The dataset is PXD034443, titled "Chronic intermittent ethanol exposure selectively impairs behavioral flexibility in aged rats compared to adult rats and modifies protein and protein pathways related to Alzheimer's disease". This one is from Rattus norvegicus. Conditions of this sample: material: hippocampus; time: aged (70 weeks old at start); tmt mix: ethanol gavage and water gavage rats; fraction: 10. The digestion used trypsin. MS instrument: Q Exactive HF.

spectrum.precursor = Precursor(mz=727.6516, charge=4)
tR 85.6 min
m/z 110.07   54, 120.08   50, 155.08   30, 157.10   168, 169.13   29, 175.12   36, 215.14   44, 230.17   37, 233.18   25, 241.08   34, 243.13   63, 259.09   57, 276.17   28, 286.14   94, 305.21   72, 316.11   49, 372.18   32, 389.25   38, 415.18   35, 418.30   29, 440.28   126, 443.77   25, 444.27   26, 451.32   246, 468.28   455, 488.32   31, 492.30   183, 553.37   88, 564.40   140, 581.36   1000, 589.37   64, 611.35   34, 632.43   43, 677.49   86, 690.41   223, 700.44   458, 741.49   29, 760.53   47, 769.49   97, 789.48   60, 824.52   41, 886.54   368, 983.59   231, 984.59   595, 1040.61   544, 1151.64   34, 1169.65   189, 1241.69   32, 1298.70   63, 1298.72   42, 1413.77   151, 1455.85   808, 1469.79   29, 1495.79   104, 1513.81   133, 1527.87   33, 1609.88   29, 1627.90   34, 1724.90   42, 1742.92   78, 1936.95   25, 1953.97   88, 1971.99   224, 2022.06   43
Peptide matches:
* [TMTpro]-IITHPNFNGNTLDNDIM[Oxidation]LIK[TMTpro]: 0.90
Theoretical neutral mass: 2906.5821 Da
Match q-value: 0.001
Protein: Trypsin (P00761)
Organism: Sus scrofa
Neutral mass: 2906.577 Da
Order taken from the database: I2-T3, P5-N8, N10-T11, L12-I16
Fragment annotation: 110.07 [immonium H]; 120.08 [immonium F]; 305.21 [intact tag]; 418.30 [b1]; 451.32 [y1]; 564.40 [y2]; 632.43 [b3]; 677.49 [y3]; 741.49 [a4]; 760.53 [y4-CH4SO]; 769.49 [b4]; 824.52 [y4]; 1241.69 [b8]; 1298.72 [b9]; 1495.79 [b11-H2O]; 1513.81 [b11]; 1609.88 [y11]; 1724.90 [b13-NH3]; 1953.97 [b15-NH3]